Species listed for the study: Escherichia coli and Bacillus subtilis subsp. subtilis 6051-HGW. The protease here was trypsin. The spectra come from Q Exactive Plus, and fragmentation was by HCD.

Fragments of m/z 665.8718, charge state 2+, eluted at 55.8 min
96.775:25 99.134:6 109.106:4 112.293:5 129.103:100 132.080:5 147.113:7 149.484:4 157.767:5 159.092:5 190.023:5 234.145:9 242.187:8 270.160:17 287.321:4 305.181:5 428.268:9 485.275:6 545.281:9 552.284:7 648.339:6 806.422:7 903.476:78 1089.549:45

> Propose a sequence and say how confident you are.
1. KIWPTSAEIASK (confidence 99%)

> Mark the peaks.
y1 at 147.113 | y2 at 234.145 | y3 at 305.181 | y8 at 806.422 | y9 at 903.476 | y10 at 1089.549 | y10²⁺ at 545.281 | b2 at 242.187 | b3 at 428.268 | y1-H2O at 129.103 | imm. W at 159.092

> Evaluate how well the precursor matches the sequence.
Theoretical m/z = 665.8719, thus error = -0.2 ppm.

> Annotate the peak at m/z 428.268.
m/z 428.268 is labelled b3, which refers to the first 3 residues (KIW), charge 1+.

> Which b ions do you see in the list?
b2 and b3.

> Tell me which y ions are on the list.
y1, y2, y3, y8, y9 and y10.